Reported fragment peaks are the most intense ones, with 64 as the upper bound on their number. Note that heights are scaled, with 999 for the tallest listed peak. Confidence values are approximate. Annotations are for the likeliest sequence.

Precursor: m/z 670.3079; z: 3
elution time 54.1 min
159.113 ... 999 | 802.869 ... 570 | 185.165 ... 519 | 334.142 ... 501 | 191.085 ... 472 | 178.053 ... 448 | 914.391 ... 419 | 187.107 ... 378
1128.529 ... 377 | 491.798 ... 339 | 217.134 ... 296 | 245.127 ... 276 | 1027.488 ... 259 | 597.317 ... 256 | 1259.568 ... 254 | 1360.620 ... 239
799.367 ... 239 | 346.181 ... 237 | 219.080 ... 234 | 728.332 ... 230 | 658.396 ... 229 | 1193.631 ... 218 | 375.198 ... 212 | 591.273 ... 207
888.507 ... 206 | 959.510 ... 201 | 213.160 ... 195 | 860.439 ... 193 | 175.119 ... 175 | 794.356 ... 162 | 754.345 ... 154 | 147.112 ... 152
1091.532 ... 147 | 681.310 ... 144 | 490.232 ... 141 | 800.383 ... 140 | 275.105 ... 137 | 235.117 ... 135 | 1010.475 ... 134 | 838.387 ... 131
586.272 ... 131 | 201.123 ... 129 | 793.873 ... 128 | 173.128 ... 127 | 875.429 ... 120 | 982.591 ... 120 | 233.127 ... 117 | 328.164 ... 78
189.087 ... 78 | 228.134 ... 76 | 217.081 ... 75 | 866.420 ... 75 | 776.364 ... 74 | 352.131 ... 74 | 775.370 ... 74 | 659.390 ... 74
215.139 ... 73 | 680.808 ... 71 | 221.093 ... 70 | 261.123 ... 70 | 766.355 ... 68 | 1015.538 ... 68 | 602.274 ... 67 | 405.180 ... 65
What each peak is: 147.112: y1 | 159.113: a2 | 187.107: b2 | 189.087: internal TN(+0.98)-28 | 191.085: internal M(+15.99)A-28 | 215.139: internal TI | 217.081: internal TN(+0.98) | 217.134: internal PF-28 | 219.080: internal M(+15.99)A | 245.127: internal PF | 334.142: b3 | 346.181: internal MTI | 375.198: y4 | 405.180: b4 | 591.273: y6 | 680.808: y13(2+) | 728.332: y7 | 754.345: y14(2+) | 793.873: y15-18(2+) | 794.356: y15-17(2+) | 799.367: y8 | 802.869: y15(2+) | 838.387: y16(2+) | 914.391: y9 | 1027.488: y10 | 1128.529: y11 | 1259.568: y12 | 1360.620: y13
Sequence: SVM(+15.99)APFTMTIDAHTN(+0.98)GNGK
Est. probability: 0.95
Formula: C84H133N23O30S2; Monoisotopic mass: 2007.9030 Da; Precursor error: -0.6 ppm; Bonds covered: 14 of 18; From protein: Apolipoprotein B-100 (APOB, P04114); Location: 1898-1916; Taxon: Homo sapiens; Neutral mass: 2007.902 Da

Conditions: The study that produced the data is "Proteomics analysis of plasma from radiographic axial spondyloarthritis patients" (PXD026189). The material is from Homo sapiens. The protein sample was treated with trypsin for digestion. Measurements were performed with Q Exactive HF as the instrument.